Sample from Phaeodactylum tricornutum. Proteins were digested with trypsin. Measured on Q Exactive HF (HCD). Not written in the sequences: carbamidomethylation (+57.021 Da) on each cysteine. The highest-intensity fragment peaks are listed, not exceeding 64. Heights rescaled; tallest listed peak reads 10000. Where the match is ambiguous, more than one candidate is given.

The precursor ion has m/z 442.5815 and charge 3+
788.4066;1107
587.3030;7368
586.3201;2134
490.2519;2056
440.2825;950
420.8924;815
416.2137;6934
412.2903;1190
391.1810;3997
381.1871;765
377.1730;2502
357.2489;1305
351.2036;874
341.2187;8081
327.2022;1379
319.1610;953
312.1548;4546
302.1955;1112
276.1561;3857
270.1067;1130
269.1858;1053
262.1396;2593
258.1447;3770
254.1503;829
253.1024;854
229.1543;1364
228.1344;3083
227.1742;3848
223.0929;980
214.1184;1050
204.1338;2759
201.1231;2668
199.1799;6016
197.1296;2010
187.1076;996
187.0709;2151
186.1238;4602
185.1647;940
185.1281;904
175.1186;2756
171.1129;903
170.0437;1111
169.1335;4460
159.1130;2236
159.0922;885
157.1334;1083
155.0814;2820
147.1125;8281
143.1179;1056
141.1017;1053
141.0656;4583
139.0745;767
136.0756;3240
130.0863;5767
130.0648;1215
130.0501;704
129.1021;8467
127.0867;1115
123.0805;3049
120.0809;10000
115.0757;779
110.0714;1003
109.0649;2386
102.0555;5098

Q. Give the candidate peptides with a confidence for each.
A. IINVIGEPVDEK
Confidence: very high
Could also be: none

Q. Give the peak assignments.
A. 147.1125 = y1, 276.1561 = y2, 391.1810 = y3, 490.2519 = y4, 587.3030 = y5, 227.1742 = b2, 341.2187 = b3, 440.2825 = b4, 129.1021 = y1-H2O, 130.0863 = y1-NH3, 258.1447 = y2-H2O, 199.1799 = a2, 412.2903 = a4, 312.1548 = int PVD, 327.2022 = int INV, 102.0555 = imm(E)

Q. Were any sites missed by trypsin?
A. None were missed.

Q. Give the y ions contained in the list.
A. y1, y2, y3, y4 and y5.

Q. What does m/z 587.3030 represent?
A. The ion y5 gives the peak at m/z 587.3030; it corresponds to the last 5 residues (PVDEK), charge 1+.